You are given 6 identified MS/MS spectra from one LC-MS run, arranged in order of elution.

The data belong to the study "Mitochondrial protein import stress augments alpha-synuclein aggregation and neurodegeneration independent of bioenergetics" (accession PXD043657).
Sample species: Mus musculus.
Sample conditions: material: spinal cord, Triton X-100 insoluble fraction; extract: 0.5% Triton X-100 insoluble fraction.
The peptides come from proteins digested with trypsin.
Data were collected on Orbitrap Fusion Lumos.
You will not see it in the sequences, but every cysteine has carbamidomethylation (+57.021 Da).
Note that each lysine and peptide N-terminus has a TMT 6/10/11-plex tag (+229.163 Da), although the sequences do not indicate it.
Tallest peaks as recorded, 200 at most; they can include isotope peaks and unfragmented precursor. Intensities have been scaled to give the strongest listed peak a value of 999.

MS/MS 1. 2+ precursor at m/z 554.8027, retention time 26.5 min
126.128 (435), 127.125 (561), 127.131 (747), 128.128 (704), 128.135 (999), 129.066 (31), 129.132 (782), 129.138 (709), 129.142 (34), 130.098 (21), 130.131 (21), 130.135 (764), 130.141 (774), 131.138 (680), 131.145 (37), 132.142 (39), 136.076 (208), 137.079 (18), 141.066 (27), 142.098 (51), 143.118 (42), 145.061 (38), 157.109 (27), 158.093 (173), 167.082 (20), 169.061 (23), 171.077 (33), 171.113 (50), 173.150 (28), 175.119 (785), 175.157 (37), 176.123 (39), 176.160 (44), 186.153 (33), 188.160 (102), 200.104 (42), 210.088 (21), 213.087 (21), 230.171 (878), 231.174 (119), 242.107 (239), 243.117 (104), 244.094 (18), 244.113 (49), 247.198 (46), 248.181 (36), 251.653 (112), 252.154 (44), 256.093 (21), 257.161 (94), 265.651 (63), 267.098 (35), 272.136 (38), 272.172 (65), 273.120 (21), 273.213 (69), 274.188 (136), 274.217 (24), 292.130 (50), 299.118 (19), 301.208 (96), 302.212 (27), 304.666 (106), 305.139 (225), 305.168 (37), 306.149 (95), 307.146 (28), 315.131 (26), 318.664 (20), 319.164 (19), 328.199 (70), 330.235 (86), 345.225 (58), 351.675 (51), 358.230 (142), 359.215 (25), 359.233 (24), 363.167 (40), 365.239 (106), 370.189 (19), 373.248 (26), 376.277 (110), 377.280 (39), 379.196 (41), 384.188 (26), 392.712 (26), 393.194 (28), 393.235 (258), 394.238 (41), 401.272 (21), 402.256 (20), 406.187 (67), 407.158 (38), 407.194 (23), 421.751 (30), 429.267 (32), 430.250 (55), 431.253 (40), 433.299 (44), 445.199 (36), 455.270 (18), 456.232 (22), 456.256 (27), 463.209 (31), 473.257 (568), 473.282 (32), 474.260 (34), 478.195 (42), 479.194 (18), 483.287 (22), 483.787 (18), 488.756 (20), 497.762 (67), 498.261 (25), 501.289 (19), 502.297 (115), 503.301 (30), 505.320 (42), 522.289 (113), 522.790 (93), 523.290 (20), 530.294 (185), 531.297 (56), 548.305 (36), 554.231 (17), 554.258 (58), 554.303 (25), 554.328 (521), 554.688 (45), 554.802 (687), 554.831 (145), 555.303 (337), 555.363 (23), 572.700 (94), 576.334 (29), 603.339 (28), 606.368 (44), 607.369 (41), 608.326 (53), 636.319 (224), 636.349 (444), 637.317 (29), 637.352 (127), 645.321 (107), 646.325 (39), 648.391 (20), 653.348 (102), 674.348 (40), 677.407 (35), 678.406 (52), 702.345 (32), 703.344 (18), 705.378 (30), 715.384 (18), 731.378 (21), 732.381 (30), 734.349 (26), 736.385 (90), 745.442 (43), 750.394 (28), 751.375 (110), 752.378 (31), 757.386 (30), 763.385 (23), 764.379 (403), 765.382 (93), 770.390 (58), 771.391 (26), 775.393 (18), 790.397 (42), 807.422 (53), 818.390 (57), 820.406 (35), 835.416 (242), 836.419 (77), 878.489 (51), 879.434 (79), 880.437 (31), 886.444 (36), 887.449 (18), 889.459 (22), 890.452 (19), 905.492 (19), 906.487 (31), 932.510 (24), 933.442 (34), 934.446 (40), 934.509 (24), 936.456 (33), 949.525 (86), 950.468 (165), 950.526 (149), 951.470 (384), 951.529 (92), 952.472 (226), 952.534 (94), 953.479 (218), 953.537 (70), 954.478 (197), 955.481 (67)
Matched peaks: 175.119 [y_1]; 274.188 [y_2]; 345.225 [y_3]; 473.282 [y_4]; 636.349 [y_5]; 751.375 [y_6]; 358.230 [b_1]; 473.257 [b_2]; 636.319 [b_3]; 764.379 [b_4]; 835.416 [b_5]; 157.109 [y_1-H2O]; 158.093 [y_1-NH3]; 257.161 [y_2-NH3]; 328.199 [y_3-NH3]; 455.270 [y_4-H2O]; 456.256 [y_4-NH3]; 734.349 [y_6-NH3]; 456.232 [b_2-NH3]; 818.390 [b_5-NH3]; 330.235 [a_1]; 608.326 [a_3]; 736.385 [a_4]; 807.422 [a_5]; 554.802 [parent^2]; 363.167 [int(YQA)]; 407.158 [int(DYQ)]; 478.195 [int(DYQA)]; 136.076 [immonium Y]; 230.171 [cleaved tag]; 126.128 [reporter]; 127.125 [reporter]; 127.131 [reporter]; 128.128 [reporter]; 128.135 [reporter]; 129.132 [reporter]; 129.138 [reporter]; 129.142 [reporter]; 130.131 [reporter]; 130.135 [reporter]; 130.141 [reporter]; 131.138 [reporter]; 131.145 [reporter]; 132.142 [reporter iso1]; 137.079 [immonium Y iso1]; 176.123 [y_1 iso1]; 231.174 [cleaved tag iso1]; 359.233 [b_1 iso1]; 474.260 [b_2 iso1]; 479.194 [int(DYQA) iso1]; 555.303 [parent^2 iso1]; 637.317 [b_3 iso1]; 637.352 [y_5 iso1]; 752.378 [y_6 iso1]; 765.382 [b_4 iso1]; 836.419 [b_5 iso1]
Possible peptides:
1. QDYQAVR, probability 0.99
Modified residues: only the fixed ones
Monoisotopic mass: 1107.5876 Da
Intensity explained: 62%

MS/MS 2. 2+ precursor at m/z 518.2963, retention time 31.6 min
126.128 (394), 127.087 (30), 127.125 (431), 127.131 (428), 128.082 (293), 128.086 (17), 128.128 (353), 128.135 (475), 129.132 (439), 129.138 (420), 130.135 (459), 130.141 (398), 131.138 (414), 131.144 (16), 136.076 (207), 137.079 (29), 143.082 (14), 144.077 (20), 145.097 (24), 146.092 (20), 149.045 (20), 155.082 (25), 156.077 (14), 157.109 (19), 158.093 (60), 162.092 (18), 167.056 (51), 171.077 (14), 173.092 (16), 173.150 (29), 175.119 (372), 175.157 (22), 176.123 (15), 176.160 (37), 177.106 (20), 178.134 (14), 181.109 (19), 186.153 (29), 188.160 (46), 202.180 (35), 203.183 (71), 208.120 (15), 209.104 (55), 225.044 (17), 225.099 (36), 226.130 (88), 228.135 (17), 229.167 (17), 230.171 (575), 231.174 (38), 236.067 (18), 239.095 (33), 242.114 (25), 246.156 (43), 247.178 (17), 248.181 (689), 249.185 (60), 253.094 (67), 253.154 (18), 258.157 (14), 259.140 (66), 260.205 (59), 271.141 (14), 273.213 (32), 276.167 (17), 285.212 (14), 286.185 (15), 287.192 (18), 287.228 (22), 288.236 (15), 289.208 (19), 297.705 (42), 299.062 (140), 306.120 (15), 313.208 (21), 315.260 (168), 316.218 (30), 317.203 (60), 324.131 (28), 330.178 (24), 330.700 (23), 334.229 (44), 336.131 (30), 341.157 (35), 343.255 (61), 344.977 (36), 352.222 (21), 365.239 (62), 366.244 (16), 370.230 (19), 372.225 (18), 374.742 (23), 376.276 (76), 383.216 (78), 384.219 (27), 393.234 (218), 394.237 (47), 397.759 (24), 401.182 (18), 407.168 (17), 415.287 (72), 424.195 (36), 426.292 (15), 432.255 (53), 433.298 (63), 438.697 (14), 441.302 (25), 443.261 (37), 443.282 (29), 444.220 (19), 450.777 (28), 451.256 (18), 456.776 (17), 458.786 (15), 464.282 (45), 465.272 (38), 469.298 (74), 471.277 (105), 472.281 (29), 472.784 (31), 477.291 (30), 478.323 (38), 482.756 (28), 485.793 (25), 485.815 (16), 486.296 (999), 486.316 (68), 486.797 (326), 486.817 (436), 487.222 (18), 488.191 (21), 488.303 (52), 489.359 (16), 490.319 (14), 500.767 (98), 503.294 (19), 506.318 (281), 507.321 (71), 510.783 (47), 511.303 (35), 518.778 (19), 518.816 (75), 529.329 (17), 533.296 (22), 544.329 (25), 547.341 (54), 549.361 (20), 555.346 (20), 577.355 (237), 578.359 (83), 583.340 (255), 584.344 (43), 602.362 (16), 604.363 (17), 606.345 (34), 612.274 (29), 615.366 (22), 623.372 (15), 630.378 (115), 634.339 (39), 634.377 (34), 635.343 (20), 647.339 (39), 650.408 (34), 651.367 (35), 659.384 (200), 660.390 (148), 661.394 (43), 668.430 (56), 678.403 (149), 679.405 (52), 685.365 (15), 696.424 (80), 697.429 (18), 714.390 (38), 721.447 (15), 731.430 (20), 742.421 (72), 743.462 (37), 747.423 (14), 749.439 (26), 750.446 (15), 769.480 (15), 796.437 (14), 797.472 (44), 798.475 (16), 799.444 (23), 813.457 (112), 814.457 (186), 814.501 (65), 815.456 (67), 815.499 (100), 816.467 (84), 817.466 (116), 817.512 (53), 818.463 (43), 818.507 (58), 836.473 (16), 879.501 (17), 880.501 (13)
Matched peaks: 175.119 [y_1]; 276.167 [y_2]; 503.294 [y_4]; 602.362 [y_5]; 659.384 [y_6]; 533.296 [b_3]; 647.339 [b_4]; 157.109 [y_1-H2O]; 158.093 [y_1-NH3]; 258.157 [y_2-H2O]; 259.140 [y_2-NH3]; 372.225 [y_3-NH3]; 370.230 [b_2-CH4SO]; 469.298 [b_3-CH4SO]; 583.340 [b_4-CH4SO]; 696.424 [b_5-CH4SO]; 742.421 [b_5-H2O]; 797.472 [b_6-CH4SO]; 486.296 [parent-CH4SO^2]; 230.171 [cleaved tag]; 126.128 [reporter]; 127.125 [reporter]; 127.131 [reporter]; 128.128 [reporter]; 128.135 [reporter]; 129.132 [reporter]; 129.138 [reporter]; 130.135 [reporter]; 130.141 [reporter]; 131.138 [reporter]; 131.144 [reporter]; 176.123 [y_1 iso1]; 231.174 [cleaved tag iso1]; 486.797 [parent-CH4SO^2 iso1]; 584.344 [b_4-CH4SO iso1]; 660.390 [y_6 iso1]; 661.394 [y_6 iso2]; 697.429 [b_5-CH4SO iso1]; 798.475 [b_6-CH4SO iso1]
Possible peptides:
1. M[Oxidation]GVNLTR, probability 0.90
Modified residues: oxidation on M1
Monoisotopic mass: 1034.5746 Da
Intensity explained: 49%

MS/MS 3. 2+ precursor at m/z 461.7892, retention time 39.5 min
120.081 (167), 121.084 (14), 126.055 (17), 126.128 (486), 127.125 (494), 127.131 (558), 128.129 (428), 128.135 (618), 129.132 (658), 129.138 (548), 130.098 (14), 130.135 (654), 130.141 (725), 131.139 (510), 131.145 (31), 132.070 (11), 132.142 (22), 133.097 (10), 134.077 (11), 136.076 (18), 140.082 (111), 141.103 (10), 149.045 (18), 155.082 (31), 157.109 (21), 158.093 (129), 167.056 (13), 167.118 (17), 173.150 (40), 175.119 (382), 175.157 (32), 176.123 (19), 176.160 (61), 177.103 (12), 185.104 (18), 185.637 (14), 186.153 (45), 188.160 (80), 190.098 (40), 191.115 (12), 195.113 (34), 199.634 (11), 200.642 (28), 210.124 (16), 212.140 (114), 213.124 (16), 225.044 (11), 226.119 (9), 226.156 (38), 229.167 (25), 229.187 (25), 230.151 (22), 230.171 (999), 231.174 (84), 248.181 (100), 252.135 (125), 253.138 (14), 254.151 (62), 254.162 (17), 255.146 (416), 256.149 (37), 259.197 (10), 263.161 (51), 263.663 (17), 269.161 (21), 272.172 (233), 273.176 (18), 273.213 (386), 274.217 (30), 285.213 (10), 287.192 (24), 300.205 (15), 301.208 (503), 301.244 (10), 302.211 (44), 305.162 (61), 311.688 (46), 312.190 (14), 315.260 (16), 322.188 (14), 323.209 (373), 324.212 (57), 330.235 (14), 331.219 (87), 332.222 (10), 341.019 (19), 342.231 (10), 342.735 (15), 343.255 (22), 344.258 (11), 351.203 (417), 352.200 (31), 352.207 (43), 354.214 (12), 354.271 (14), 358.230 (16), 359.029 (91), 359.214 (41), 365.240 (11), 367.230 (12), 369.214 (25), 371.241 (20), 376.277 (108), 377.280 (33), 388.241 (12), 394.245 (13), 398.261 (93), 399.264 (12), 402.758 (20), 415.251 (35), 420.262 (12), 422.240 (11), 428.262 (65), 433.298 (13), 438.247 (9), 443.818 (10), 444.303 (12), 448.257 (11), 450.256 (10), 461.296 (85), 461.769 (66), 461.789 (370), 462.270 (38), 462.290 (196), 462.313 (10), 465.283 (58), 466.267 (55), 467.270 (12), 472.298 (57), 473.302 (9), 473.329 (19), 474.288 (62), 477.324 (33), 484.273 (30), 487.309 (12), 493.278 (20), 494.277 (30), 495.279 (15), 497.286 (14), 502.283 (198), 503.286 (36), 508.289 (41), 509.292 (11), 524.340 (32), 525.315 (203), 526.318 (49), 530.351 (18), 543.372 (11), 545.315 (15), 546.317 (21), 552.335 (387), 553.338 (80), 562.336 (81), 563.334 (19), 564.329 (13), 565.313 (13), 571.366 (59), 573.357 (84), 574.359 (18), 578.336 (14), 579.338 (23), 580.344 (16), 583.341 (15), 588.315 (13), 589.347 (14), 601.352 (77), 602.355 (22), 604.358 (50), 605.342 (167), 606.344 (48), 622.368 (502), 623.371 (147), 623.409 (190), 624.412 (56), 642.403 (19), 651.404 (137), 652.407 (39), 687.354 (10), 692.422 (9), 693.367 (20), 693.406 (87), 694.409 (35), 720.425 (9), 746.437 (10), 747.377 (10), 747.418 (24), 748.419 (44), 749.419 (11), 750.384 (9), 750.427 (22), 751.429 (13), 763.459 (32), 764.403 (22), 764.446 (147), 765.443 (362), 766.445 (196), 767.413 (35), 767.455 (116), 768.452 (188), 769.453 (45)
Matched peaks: 175.119 [y_1]; 272.172 [y_2]; 371.241 [y_3]; 428.262 [y_4]; 525.315 [y_5]; 263.161 [y_5^2]; 622.368 [y_6]; 311.688 [y_6^2]; 301.208 [b_1]; 398.261 [b_2]; 552.335 [b_4]; 651.404 [b_5]; 157.109 [y_1-H2O]; 158.093 [y_1-NH3]; 254.162 [y_2-H2O]; 255.146 [y_2-NH3]; 354.214 [y_3-NH3]; 508.289 [y_5-NH3]; 605.342 [y_6-NH3]; 273.213 [a_1]; 524.340 [a_4]; 623.409 [a_5]; 461.789 [parent^2]; 252.135 [int(PPG)]; 254.151 [int(PGV)]; 351.203 [int(PPGV)]; 448.257 [int(PPGVP)]; 230.171 [cleaved tag]; 126.128 [reporter]; 127.125 [reporter]; 127.131 [reporter]; 128.129 [reporter]; 128.135 [reporter]; 129.132 [reporter]; 129.138 [reporter]; 130.135 [reporter]; 130.141 [reporter]; 131.139 [reporter]; 131.145 [reporter]; 132.142 [reporter iso1]; 176.123 [y_1 iso1]; 231.174 [cleaved tag iso1]; 253.138 [int(PPG) iso1]; 256.149 [y_2-NH3 iso1]; 263.663 [y_5^2 iso1]; 273.176 [y_2 iso1]; 274.217 [a_1 iso1]; 302.211 [b_1 iso1]; 312.190 [y_6^2 iso1]; 352.207 [int(PPGV) iso1]; 399.264 [b_2 iso1]; 462.290 [parent^2 iso1]; 509.292 [y_5-NH3 iso1]; 526.318 [y_5 iso1]; 553.338 [b_4 iso1]; 606.344 [y_6-NH3 iso1]; 623.371 [y_6 iso1]; 624.412 [a_5 iso1]; 652.407 [b_5 iso1]
Possible peptides:
1. APPGVPR, probability 0.99
Modified residues: only the fixed ones
Monoisotopic mass: 921.5599 Da
Intensity explained: 70%

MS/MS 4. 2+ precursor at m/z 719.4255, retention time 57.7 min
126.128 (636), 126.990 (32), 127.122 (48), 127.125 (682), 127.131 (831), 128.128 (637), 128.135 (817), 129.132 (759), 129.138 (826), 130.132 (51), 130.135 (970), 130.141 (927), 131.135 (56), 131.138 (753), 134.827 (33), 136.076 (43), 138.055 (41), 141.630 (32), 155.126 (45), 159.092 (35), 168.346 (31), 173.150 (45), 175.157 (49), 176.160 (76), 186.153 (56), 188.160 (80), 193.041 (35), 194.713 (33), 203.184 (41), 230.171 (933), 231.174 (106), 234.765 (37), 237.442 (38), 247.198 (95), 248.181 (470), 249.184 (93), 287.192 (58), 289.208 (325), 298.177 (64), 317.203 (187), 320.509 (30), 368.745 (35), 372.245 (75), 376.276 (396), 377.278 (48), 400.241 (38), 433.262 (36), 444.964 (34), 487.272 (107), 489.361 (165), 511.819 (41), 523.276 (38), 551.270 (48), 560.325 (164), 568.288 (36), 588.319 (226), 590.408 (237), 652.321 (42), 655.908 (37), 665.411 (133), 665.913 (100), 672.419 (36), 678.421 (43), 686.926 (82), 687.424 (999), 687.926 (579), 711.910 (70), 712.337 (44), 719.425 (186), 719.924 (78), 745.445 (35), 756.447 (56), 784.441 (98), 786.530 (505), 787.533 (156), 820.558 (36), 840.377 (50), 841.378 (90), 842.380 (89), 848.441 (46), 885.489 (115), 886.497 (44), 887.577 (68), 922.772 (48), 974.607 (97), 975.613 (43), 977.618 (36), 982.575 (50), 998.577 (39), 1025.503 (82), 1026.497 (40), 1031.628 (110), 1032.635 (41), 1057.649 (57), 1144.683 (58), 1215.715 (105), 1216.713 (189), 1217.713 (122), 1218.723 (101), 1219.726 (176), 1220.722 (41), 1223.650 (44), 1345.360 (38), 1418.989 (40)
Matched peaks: 376.276 [y_1]; 489.361 [y_2]; 590.408 [y_3]; 786.530 [y_5]; 887.577 [y_6]; 974.607 [y_7]; 317.203 [b_1]; 551.270 [b_3]; 652.321 [b_4]; 848.441 [b_6]; 1057.649 [y_8-CH4SO]; 400.241 [b_2-CH4SO]; 487.272 [b_3-CH4SO]; 588.319 [b_4-CH4SO]; 784.441 [b_6-CH4SO]; 885.489 [b_7-CH4SO]; 998.577 [b_8-CH4SO]; 289.208 [a_1]; 523.276 [a_3]; 687.424 [parent-CH4SO^2]; 719.425 [parent^2]; 298.177 [int(TPV)]; 230.171 [cleaved tag]; 126.128 [reporter]; 127.122 [reporter]; 127.125 [reporter]; 127.131 [reporter]; 128.128 [reporter]; 128.135 [reporter]; 129.132 [reporter]; 129.138 [reporter]; 130.132 [reporter]; 130.135 [reporter]; 130.141 [reporter]; 131.135 [reporter]; 131.138 [reporter]; 231.174 [cleaved tag iso1]; 377.278 [y_1 iso1]; 687.926 [parent-CH4SO^2 iso1]; 719.924 [parent^2 iso1]; 787.533 [y_5 iso1]; 886.497 [b_7-CH4SO iso1]; 975.613 [y_7 iso1]
Possible peptides:
1. SM[Oxidation]STPVTLK, probability 0.99
Modified residues: oxidation on M2
Monoisotopic mass: 1436.8314 Da
Intensity explained: 77%

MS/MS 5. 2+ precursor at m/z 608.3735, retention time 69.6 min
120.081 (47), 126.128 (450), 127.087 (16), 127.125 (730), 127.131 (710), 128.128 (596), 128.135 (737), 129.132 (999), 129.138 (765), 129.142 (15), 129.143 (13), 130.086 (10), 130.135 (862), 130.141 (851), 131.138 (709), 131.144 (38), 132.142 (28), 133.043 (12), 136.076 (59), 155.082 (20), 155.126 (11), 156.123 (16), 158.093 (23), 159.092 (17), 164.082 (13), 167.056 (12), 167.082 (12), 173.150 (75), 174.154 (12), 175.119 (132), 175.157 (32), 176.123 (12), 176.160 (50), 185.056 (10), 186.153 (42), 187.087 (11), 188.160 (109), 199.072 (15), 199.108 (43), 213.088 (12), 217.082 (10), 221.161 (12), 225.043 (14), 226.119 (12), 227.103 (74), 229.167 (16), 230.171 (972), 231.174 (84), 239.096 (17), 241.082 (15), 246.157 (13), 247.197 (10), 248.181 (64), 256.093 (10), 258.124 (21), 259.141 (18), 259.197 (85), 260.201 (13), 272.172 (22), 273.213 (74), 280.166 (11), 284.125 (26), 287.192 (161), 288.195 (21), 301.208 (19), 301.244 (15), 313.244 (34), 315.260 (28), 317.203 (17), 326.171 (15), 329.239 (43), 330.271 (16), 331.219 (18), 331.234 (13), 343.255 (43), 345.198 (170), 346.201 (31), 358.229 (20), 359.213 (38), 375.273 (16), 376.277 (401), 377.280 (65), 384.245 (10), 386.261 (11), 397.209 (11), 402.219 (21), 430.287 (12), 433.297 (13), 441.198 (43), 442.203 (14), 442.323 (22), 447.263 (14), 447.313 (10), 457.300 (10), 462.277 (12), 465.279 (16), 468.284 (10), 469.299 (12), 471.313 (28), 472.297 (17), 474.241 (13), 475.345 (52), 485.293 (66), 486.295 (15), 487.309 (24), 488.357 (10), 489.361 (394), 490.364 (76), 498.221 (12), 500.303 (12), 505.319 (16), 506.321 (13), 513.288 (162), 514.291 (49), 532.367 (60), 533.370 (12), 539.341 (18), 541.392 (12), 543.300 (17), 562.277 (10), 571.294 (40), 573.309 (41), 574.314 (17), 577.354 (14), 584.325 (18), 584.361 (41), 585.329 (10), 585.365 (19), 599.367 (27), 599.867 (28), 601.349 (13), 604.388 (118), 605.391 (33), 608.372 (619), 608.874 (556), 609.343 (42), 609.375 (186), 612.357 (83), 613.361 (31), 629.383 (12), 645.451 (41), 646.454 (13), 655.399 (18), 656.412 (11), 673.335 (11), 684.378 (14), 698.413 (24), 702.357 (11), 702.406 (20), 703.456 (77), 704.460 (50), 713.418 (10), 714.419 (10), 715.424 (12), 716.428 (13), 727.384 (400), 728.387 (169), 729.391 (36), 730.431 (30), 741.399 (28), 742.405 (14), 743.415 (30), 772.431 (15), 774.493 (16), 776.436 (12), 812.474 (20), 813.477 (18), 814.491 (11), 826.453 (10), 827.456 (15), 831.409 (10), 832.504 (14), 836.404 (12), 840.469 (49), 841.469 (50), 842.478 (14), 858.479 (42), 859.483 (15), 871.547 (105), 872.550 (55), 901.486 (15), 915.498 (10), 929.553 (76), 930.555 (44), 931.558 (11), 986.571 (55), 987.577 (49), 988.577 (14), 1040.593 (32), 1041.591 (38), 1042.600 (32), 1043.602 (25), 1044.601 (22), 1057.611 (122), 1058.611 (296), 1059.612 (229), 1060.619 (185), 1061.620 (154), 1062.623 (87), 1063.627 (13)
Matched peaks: 376.277 [y_1]; 489.361 [y_2]; 604.388 [y_3]; 703.456 [y_4]; 832.504 [y_5]; 929.553 [y_6]; 465.279 [y_6^2]; 287.192 [b_1]; 384.245 [b_2]; 513.288 [b_3]; 612.357 [b_4]; 727.384 [b_5]; 840.469 [b_6]; 814.491 [y_5-H2O]; 259.197 [a_1]; 485.293 [a_3]; 584.361 [a_4]; 812.474 [a_6]; 599.367 [parent-H2O^2]; 608.372 [parent^2]; 326.171 [int(PEV)]; 441.198 [int(PEVD)]; 230.171 [cleaved tag]; 126.128 [reporter]; 127.125 [reporter]; 127.131 [reporter]; 128.128 [reporter]; 128.135 [reporter]; 129.132 [reporter]; 129.138 [reporter]; 129.142 [reporter]; 129.143 [reporter]; 130.135 [reporter]; 130.141 [reporter]; 131.138 [reporter]; 131.144 [reporter]; 132.142 [reporter iso1]; 231.174 [cleaved tag iso1]; 260.201 [a_1 iso1]; 288.195 [b_1 iso1]; 377.280 [y_1 iso1]; 442.203 [int(PEVD) iso1]; 486.295 [a_3 iso1]; 490.364 [y_2 iso1]; 514.291 [b_3 iso1]; 585.365 [a_4 iso1]; 599.867 [parent-H2O^2 iso1]; 605.391 [y_3 iso1]; 608.874 [parent^2 iso1]; 609.375 [parent^2 iso2]; 613.361 [b_4 iso1]; 704.460 [y_4 iso1]; 728.387 [b_5 iso1]; 729.391 [b_5 iso2]; 813.477 [a_6 iso1]; 841.469 [b_6 iso1]; 842.478 [b_6 iso2]; 930.555 [y_6 iso1]; 931.558 [y_6 iso2]
Possible peptides:
1. GPEVDIK, probability 0.99
Modified residues: only the fixed ones
Monoisotopic mass: 1214.7276 Da
Intensity explained: 74%
Probably co-isolated: DPELGVK (2+, m/z 608.37): 475.345 [y_2]; 532.367 [y_3]; 571.294 [b_3]; 645.451 [y_4]; 684.378 [b_4]; 741.399 [b_5]; 774.493 [y_5]; 871.547 [y_6]

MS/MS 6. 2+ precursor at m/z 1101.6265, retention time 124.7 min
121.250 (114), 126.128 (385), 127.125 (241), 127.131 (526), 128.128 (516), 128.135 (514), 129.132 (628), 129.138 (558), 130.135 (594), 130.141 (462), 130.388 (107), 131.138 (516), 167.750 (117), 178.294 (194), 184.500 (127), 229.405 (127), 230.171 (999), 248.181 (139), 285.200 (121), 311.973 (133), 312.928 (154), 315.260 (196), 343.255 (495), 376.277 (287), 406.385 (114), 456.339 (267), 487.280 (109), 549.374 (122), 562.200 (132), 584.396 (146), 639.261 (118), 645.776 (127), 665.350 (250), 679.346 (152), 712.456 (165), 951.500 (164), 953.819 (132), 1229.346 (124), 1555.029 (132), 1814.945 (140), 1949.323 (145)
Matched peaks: 376.277 [y_1]; 665.350 [y_3]; 343.255 [b_1]; 456.339 [b_2]; 584.396 [b_3]; 712.456 [b_4]; 315.260 [a_1]; 230.171 [cleaved tag]; 126.128 [reporter]; 127.125 [reporter]; 127.131 [reporter]; 128.128 [reporter]; 128.135 [reporter]; 129.132 [reporter]; 129.138 [reporter]; 130.135 [reporter]; 130.141 [reporter]; 131.138 [reporter]
Possible peptides:
1. LIQQVAQEIWVCEK, probability 0.90
Modified residues: only the fixed ones
Monoisotopic mass: 2201.2284 Da
Intensity explained: 72%